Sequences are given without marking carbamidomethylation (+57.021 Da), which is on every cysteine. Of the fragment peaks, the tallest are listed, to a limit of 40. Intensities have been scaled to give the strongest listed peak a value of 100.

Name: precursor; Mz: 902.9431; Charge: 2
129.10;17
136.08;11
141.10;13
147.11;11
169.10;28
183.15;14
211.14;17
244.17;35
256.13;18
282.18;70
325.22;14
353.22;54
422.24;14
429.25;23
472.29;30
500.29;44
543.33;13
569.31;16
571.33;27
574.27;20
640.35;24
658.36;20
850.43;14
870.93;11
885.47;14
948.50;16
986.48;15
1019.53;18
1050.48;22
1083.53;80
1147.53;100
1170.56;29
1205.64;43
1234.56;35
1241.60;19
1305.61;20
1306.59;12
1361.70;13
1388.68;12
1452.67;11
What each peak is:
147.11 → y1+ +K
244.17 → y2+ +P
1050.48 → y9+
1147.53 → y10+ +P
574.27 → y10++
1234.56 → y11+ +S
1305.61 → y12+ +A
1452.67 → y13+ +F
169.10 → b2+ +AP
282.18 → b3+ +L
353.22 → b4+ +A
500.29 → b5+ +F
571.33 → b6+ +A
129.10 → y1-H2O+
325.22 → y3-H2O+
986.48 → y9-CH4SO+
1083.53 → y10-CH4SO+
1170.56 → y11-CH4SO+
1241.60 → y12-CH4SO+
640.35 → b7-H2O+
141.10 → a2+
472.29 → a5+
543.33 → a6+
183.15 → internal PL-CO
211.14 → internal PL
256.13 → internal ASP
429.25 → internal PLAF
Peptide: APLAFASPPGCM(+15.99)VM(+15.99)VPK (prob. 0.98)
Mods: oxidation on M12 and oxidation on M14 | Elemental formula: C80H129N19O22S3 | Bonds covered: 9 of 16 | Species: Mus musculus | Neutral mass: 1803.872 Da | Order not fixed by the main ion series: A1-P2, P9-V15

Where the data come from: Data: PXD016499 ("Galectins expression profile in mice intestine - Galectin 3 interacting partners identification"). Sample origin: Mus musculus. Sample conditions: strain: C57BL/6; material: jejunum enterocytes. Cleaved with trypsin. Fragmentation type: HCD.